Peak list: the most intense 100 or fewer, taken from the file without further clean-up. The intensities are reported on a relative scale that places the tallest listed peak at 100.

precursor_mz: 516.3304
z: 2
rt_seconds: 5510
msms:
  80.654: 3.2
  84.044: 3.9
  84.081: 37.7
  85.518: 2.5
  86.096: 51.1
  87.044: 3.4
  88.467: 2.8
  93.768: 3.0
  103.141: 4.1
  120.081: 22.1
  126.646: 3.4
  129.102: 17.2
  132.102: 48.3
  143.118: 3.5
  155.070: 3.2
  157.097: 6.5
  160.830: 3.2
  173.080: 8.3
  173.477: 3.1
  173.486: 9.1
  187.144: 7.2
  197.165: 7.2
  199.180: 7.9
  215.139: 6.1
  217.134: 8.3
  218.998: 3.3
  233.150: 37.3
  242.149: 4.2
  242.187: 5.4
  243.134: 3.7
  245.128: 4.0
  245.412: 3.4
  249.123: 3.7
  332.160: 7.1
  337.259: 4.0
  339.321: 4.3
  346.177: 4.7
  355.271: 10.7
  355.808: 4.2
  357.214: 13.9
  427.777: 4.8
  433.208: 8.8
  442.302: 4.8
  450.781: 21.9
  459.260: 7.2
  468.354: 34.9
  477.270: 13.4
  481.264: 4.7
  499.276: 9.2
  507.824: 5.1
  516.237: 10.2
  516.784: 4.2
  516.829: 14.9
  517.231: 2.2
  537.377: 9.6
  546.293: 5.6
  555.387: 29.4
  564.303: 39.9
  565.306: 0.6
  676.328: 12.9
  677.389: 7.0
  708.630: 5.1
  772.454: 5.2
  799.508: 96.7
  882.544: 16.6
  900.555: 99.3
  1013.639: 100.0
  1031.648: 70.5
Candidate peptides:
#1 KLIISPFTL - 0.99
Modifications: none | Calculated monoisotopic mass: 1030.6427 Da | Mass error: +3.5 ppm | Bond coverage: 6 of 8
Labelled peaks:
84.08 K-NH3 immonium
86.10 L/I immonium
120.08 F immonium
132.10 y1
215.14 y2-H2O
217.13 int(PF-CO)
233.15 y2
242.19 b2
245.13 int(PF)
249.12 int(FT)
332.16 int(SPF)
337.26 b3-H2O
346.18 int(PFT)
355.27 b3
433.21 int(SPFT)
450.78 b8++
459.26 y4-H2O
468.35 b4
477.27 y4
537.38 b5-H2O
546.29 y5-H2O
555.39 b5
564.30 y5
565.31 y5 isotope
677.39 y6
772.45 y7-H2O
799.51 b7
882.54 b8-H2O
900.56 b8
1031.65 p

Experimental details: The sample material stems from Homo sapiens. Sample details: run type: fraction series; strain: SK-N-MC expressing HLA-A*02:01; material: cells; health: Ewing sarcoma; treatment: untreated; extract: HLA class I peptides (bb7.2 immunoprecipitation); fraction: 1. Protease: none. Spectra were acquired on Orbitrap Fusion.